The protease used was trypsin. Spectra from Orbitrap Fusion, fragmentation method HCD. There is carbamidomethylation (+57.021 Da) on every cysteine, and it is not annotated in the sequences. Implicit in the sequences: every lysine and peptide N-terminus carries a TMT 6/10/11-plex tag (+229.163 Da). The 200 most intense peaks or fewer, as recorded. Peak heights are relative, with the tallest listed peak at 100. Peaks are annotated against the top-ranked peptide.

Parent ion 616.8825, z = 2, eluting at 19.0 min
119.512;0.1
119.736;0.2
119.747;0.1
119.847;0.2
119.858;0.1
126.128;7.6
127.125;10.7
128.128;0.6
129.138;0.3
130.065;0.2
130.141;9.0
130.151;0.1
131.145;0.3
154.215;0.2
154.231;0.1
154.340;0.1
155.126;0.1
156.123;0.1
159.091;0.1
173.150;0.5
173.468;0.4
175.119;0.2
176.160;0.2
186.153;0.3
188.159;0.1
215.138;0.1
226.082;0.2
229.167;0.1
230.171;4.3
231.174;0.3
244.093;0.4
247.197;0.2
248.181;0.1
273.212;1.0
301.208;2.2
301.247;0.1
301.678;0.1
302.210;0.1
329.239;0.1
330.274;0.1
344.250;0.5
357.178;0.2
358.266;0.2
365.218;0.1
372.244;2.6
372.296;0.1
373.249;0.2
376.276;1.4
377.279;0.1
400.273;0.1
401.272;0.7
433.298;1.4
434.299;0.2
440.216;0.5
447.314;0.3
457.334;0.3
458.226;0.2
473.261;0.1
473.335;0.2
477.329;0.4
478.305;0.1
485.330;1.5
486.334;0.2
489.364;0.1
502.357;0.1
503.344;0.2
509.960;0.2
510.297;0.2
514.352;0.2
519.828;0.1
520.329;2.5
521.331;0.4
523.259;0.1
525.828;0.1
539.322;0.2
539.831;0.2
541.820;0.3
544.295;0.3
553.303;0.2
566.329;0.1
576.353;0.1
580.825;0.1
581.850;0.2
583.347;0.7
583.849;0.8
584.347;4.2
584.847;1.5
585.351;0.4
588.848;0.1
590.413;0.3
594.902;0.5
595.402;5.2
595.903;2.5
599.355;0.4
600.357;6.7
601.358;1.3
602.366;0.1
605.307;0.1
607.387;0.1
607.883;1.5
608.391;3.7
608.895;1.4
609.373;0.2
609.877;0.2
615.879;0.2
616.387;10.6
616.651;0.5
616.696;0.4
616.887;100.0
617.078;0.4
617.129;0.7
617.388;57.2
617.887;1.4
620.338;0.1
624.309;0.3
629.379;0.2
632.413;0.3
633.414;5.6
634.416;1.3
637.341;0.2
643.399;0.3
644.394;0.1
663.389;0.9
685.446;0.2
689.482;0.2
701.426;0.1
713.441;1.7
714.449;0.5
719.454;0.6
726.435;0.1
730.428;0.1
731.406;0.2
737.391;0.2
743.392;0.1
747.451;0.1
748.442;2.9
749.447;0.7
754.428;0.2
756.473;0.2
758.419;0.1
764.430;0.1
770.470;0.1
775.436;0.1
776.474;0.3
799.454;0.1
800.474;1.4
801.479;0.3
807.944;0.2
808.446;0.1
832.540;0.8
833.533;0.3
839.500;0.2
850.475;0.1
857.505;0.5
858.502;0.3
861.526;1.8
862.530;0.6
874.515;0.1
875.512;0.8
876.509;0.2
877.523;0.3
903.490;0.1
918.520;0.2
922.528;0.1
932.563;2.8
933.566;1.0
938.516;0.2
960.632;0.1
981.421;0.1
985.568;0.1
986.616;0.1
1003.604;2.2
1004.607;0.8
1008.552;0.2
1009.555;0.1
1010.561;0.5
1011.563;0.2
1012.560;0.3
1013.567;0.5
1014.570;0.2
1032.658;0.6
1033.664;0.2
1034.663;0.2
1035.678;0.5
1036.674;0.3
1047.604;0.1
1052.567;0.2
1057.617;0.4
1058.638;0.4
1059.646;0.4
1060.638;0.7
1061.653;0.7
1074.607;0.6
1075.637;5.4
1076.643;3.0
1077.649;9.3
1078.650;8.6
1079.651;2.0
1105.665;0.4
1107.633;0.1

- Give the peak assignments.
  376.28	y1 +K
433.30	y2 +G
520.33	y3 +S
633.41	y4 +L
748.44	y5 +D
861.53	y6 +L
932.56	y7 +A
301.21	b1 +A
372.24	b2 +A
485.33	b3 +L
600.36	b4 +D
713.44	b5 +L
800.47	b6 +S
358.27	y1-H2O
730.43	y5-H2O
273.21	a1
344.25	a2
457.33	a3
685.45	a5
607.88	prec-H2O++
616.89	prec++
230.17	tag ion
126.13	tag reporter
127.13	tag reporter
128.13	tag reporter
129.14	tag reporter
130.14	tag reporter
131.15	tag reporter
231.17	tag ion M+1
302.21	b1 M+1
373.25	b2 M+1
377.28	y1 M+1
434.30	y2 M+1
486.33	b3 M+1
521.33	y3 M+1
601.36	b4 M+1
602.37	b4 M+2
617.39	prec++ M+1
617.89	prec++ M+2
634.42	y4 M+1
714.45	b5 M+1
749.45	y5 M+1
801.48	b6 M+1
862.53	y6 M+1
933.57	y7 M+1

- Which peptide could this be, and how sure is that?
  AALDLSGK (99%)